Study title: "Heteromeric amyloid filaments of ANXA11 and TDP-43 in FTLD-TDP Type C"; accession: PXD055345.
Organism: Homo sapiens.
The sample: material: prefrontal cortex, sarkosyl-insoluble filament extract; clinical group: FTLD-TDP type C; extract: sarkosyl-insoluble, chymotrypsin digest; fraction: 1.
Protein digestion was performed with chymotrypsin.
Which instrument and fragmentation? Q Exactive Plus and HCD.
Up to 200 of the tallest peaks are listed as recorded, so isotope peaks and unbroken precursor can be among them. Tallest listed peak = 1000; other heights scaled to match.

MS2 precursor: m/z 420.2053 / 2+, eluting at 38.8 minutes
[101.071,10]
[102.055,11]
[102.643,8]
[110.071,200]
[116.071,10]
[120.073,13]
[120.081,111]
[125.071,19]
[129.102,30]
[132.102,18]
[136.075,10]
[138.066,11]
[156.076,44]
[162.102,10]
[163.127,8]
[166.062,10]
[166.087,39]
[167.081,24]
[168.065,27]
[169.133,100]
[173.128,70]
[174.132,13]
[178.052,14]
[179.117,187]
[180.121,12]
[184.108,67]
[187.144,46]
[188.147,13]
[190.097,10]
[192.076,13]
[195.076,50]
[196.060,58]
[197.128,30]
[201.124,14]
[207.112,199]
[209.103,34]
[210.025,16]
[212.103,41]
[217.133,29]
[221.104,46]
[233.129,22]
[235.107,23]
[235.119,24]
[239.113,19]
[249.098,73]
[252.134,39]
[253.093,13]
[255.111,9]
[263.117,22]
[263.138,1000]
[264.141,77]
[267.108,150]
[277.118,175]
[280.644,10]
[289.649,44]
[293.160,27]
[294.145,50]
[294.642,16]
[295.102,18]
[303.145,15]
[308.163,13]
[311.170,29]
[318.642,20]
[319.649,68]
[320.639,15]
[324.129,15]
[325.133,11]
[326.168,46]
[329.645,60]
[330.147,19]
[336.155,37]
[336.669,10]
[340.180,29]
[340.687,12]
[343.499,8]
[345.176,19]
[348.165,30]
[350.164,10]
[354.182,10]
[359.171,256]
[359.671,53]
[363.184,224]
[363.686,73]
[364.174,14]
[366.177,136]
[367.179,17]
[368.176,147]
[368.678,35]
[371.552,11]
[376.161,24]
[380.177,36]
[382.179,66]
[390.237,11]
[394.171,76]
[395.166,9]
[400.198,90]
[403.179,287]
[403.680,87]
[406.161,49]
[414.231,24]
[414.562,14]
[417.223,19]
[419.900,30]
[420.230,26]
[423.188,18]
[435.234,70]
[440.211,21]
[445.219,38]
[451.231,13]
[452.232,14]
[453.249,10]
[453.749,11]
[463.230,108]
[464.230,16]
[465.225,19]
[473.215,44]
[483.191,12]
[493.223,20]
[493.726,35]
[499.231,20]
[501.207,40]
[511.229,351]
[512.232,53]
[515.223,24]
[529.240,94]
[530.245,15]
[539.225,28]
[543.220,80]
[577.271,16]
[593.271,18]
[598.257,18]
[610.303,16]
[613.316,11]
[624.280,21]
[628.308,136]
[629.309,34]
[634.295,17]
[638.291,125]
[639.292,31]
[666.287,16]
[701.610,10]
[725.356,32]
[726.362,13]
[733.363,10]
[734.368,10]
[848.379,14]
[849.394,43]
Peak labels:
| m/z | ion |
|---|---|
| 102.055 | E immonium |
| 110.071 | H immonium |
| 120.081 | F immonium |
| 166.087 | y1 |
| 184.108 | a2 |
| 195.076 | b2-NH3 |
| 212.103 | b2 |
| 263.138 | y2 |
| 264.141 | y2 isotope |
| 293.160 | b3-H2O |
| 294.145 | b3-NH3 |
| 311.170 | b3 |
| 326.168 | int(PVE) |
| 348.165 | int(VEH-H2O) |
| 354.182 | y6-H2O++ |
| 363.184 | y6++ |
| 363.686 | y6++ isotope |
| 366.177 | int(VEH) |
| 367.179 | int(VEH) isotope |
| 400.198 | y3 |
| 423.188 | b4-NH3 |
| 440.211 | b4 |
| 463.230 | int(PVEH) |
| 464.230 | int(PVEH) isotope |
| 511.229 | y4-H2O |
| 512.232 | y4-H2O isotope |
| 529.240 | y4 |
| 530.245 | y4 isotope |
| 577.271 | b5 |
| 610.303 | y5-H2O |
| 628.308 | y5 |
| 629.309 | y5 isotope |
| 725.356 | y6 |
| 726.362 | y6 isotope |
ID: NPVEHPF
Probability: 0.99
Formula: C39H54N10O11
Explained intensity: 43%
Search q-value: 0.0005
Species: Homo sapiens
Precursor neutral mass: 838.396 Da
Order not shown by the fragments: none